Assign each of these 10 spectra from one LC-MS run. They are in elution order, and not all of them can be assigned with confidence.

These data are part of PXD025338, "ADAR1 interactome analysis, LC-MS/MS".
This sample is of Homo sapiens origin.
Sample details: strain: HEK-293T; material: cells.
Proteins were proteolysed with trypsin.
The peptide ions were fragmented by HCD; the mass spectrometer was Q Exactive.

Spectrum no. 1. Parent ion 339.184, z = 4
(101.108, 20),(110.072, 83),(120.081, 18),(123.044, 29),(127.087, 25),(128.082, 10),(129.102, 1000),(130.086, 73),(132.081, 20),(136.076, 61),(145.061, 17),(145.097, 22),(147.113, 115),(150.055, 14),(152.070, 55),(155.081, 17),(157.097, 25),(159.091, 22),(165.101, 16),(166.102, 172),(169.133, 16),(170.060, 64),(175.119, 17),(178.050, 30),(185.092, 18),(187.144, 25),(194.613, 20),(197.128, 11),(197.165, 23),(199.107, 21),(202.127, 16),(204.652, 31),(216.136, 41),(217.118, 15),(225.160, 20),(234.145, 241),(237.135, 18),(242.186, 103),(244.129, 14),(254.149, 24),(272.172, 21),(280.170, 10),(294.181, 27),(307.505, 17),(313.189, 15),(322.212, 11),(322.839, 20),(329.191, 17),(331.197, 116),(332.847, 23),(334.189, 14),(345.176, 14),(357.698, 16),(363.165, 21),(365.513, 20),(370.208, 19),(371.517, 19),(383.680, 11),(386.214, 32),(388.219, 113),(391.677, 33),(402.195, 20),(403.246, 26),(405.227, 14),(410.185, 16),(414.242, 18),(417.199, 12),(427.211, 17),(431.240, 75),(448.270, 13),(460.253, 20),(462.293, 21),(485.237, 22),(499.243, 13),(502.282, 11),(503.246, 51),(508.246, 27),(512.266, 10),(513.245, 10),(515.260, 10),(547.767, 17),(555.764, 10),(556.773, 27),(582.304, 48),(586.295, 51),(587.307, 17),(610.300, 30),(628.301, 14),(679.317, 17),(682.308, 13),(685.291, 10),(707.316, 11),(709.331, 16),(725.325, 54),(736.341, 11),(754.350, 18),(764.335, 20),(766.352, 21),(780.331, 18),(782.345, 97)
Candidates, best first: no peptide assigned
Observed mass: 1352.707 Da

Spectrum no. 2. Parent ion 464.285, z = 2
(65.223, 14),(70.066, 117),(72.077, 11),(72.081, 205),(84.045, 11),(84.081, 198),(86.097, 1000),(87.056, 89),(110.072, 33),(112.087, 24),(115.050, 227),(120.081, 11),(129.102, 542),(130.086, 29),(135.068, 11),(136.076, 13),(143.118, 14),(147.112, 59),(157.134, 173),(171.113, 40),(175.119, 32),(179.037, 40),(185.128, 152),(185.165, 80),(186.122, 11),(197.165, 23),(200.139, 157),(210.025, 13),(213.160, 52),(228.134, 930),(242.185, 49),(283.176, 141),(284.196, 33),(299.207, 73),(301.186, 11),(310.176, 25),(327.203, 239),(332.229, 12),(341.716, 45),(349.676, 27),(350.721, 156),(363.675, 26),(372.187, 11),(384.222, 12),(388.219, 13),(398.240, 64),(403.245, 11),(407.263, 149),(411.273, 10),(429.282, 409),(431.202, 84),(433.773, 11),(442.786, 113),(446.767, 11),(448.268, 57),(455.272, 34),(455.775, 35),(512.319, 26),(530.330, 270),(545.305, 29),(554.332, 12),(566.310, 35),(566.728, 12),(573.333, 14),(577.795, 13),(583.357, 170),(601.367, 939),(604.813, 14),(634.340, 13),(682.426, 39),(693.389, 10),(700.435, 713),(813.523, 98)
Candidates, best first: unassigned
Observed mass: 926.555 Da

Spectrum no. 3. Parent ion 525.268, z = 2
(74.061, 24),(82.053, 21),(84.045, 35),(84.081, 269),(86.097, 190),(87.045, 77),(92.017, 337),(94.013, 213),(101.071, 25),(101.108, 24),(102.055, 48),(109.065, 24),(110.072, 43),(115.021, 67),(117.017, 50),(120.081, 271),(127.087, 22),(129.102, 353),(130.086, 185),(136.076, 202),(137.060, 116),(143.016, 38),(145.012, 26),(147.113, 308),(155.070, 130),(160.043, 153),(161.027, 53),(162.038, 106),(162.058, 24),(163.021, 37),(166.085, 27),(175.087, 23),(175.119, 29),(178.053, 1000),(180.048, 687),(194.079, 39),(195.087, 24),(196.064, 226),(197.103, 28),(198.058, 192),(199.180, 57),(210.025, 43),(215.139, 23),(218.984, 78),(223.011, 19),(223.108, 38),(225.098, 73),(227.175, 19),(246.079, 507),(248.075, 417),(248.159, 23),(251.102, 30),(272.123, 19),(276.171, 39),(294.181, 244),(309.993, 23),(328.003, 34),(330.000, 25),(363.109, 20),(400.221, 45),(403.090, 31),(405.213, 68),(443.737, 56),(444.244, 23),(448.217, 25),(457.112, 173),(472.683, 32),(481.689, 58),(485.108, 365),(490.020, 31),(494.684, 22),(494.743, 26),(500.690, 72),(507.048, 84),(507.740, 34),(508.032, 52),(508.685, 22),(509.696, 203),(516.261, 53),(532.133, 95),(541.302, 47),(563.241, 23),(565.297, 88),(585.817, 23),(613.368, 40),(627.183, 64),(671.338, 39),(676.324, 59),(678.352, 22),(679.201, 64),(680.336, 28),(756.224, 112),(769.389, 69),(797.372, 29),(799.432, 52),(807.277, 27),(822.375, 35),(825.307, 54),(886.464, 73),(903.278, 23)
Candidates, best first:
  YSKEFFTK: about even
Observed mass: 1048.521 Da
Assignments: 74.061 = T immonium, 84.045 = E-18 immonium, 84.081 = K-17 immonium, 101.108 = K immonium, 102.055 = E immonium, 120.081 = F immonium, 129.102 = y1-18, 130.086 = y1-17, 136.076 = Y immonium, 147.113 = y1, 223.108 = a2, 248.159 = y2, 251.102 = b2, 400.221 = y6^2+, 443.737 = y7^2+, 516.261 = precursor-18^2+, 671.338 = y5, 799.432 = y6, 886.464 = y7

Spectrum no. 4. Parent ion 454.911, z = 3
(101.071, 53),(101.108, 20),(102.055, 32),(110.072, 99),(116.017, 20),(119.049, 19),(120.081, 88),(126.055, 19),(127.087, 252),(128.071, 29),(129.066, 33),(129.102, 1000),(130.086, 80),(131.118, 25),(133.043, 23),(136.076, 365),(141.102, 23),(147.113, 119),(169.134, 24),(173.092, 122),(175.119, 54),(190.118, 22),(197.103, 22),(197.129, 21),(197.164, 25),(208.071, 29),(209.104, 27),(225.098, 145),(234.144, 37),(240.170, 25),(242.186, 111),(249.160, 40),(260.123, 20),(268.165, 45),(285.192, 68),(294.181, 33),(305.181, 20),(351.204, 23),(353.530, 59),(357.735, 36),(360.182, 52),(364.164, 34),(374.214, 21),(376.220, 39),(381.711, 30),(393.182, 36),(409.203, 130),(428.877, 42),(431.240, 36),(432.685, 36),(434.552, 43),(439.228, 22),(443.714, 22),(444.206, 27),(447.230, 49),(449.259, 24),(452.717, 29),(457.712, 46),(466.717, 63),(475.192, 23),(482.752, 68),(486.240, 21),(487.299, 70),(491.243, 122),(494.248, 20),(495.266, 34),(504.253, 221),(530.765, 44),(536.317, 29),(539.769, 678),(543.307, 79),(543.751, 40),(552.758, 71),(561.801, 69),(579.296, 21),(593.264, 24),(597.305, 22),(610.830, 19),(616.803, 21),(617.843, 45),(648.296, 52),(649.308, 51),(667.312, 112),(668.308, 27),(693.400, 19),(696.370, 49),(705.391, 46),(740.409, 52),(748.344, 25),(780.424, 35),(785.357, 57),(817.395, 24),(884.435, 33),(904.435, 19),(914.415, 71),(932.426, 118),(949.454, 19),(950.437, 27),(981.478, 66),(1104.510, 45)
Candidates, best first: no peptide assigned
Observed mass: 1361.711 Da

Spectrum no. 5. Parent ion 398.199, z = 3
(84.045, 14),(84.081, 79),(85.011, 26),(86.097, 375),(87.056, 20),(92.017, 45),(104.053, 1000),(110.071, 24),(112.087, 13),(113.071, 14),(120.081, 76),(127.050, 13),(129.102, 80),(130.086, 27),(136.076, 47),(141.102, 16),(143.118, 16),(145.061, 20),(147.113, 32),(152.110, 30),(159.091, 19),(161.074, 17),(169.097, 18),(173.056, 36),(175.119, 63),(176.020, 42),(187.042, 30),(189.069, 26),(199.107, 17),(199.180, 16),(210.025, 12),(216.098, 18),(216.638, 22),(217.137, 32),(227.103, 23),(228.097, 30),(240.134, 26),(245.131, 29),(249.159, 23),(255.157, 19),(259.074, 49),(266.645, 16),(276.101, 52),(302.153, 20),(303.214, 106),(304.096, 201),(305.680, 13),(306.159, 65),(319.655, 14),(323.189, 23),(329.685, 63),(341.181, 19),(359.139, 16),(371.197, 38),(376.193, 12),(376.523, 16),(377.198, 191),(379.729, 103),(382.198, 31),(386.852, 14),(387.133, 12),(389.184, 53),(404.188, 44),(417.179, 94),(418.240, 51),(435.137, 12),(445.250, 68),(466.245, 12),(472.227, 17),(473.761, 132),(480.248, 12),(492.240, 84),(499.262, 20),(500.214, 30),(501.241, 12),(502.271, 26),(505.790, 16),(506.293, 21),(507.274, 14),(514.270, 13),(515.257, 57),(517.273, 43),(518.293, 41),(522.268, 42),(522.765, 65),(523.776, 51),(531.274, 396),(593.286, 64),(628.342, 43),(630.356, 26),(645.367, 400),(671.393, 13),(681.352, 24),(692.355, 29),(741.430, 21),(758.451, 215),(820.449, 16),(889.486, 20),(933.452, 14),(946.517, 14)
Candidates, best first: unknown
Observed mass: 1191.575 Da

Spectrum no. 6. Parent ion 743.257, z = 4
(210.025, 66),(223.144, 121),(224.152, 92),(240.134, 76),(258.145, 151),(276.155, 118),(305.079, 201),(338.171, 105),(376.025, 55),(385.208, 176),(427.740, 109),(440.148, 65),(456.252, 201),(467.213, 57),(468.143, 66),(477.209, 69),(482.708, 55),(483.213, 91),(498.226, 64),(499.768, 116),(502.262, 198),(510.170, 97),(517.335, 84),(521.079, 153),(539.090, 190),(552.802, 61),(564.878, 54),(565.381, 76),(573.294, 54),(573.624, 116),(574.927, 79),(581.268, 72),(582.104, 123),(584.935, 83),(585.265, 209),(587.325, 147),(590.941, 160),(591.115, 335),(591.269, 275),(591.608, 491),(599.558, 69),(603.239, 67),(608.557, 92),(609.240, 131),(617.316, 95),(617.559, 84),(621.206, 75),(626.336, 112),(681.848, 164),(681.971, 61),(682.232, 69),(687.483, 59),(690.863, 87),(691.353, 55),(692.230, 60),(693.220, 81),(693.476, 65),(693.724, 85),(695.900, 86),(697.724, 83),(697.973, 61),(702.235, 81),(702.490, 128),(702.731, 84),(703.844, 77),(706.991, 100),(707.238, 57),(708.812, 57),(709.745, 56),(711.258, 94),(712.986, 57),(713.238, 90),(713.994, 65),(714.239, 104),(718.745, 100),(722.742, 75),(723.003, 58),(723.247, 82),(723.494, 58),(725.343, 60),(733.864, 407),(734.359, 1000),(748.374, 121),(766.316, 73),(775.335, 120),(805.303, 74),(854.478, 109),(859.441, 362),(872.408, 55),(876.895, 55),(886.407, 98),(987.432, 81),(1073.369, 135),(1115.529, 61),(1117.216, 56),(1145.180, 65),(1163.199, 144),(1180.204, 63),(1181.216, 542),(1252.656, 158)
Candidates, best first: none found
Observed mass: 2968.999 Da

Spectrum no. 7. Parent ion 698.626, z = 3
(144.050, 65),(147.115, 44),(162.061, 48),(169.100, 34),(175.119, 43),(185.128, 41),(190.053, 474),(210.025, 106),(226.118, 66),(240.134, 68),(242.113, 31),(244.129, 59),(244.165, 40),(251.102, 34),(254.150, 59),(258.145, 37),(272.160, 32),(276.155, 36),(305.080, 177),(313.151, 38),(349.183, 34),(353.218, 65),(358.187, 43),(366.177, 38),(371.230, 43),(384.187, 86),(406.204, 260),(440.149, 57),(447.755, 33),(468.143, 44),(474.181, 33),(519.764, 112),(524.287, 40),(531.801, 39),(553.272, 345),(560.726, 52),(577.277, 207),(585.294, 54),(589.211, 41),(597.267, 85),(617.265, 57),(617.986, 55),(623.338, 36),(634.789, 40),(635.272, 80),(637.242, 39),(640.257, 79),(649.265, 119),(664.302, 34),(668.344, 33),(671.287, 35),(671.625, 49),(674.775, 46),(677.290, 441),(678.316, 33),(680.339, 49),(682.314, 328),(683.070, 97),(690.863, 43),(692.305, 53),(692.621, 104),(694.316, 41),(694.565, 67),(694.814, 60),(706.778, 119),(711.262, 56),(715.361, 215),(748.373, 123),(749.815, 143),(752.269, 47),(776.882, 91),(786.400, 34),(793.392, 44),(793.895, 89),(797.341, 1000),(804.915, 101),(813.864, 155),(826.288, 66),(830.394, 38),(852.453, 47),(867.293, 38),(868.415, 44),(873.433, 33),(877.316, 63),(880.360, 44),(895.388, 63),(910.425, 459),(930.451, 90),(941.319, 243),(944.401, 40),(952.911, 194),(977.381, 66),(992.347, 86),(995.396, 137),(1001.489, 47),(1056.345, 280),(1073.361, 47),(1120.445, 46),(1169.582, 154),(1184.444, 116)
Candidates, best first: no reliable match
Observed mass: 2092.856 Da

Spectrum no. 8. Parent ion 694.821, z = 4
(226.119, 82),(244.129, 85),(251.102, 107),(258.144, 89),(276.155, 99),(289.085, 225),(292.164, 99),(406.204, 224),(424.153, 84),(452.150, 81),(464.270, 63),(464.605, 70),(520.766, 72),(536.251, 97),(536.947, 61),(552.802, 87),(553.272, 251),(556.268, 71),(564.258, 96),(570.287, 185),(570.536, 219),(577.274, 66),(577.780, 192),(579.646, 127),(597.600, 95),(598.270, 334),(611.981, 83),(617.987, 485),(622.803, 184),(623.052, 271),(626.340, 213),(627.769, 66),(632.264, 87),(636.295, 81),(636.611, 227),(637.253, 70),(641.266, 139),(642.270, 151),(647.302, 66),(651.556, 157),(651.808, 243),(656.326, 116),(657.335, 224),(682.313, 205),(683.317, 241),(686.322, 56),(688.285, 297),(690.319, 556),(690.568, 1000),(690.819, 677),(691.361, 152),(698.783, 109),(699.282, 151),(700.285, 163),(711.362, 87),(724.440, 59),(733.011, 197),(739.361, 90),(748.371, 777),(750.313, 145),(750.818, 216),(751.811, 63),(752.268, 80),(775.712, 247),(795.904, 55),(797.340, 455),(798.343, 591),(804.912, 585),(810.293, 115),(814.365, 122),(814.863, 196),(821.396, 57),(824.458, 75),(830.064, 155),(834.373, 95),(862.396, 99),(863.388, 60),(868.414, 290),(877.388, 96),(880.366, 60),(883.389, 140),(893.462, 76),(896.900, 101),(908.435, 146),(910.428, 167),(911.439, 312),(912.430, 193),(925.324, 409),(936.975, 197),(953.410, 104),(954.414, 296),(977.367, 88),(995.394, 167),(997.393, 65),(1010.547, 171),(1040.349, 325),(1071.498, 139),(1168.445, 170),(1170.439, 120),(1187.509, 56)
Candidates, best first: unassigned
Observed mass: 2775.255 Da

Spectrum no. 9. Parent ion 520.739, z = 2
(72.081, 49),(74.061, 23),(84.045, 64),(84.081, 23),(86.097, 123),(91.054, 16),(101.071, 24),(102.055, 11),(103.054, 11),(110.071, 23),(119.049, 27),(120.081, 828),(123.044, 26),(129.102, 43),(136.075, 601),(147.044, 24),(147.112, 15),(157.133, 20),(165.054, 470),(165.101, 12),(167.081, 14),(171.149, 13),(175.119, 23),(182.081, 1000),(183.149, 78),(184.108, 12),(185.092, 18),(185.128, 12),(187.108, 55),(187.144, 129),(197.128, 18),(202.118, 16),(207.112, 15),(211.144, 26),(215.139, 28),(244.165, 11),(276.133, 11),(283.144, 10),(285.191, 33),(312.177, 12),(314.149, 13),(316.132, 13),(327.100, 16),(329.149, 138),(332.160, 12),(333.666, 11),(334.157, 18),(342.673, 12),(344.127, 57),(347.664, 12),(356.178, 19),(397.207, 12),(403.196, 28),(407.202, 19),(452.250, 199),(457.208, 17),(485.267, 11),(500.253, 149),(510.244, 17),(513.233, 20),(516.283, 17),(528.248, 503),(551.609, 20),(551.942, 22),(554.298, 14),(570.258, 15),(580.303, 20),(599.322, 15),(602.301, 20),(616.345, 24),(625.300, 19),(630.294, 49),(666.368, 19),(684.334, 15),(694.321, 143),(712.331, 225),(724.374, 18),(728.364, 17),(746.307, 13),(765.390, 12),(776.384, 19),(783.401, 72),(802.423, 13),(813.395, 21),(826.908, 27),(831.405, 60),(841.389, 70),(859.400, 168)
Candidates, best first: unknown
Observed mass: 1039.463 Da

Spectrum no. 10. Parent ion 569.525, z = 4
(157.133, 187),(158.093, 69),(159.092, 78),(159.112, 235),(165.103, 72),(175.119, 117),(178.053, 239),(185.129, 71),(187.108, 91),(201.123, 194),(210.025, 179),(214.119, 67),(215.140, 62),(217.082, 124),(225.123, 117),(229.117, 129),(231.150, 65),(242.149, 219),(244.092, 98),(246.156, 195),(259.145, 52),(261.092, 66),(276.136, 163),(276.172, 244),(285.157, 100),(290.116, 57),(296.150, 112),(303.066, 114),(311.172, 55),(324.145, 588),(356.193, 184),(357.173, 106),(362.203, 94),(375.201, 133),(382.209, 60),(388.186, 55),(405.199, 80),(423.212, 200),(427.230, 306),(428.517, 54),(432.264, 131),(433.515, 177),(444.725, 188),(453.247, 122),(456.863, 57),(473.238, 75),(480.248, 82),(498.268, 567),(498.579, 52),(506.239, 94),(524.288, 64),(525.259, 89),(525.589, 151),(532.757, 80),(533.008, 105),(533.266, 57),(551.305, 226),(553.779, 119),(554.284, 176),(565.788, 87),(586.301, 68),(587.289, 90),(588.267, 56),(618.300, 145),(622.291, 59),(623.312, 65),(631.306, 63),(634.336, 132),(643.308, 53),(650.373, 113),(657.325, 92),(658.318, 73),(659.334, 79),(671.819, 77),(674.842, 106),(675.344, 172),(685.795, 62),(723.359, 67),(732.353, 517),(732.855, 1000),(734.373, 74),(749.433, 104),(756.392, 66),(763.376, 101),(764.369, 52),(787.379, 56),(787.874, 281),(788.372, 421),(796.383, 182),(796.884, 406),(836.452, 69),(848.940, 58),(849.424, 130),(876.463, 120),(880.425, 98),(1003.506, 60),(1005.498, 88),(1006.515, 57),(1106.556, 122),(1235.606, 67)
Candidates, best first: no reliable match
Observed mass: 2274.071 Da
Part of the spectrum fits: IQDLETELEKMEAR (3+), giving 175.119 = y1, 242.149 = b2, 246.156 = y2, 375.201 = y3, 506.239 = y4, 634.336 = y5, 763.376 = y6, 876.463 = y7, 1005.498 = y8, 1106.556 = y9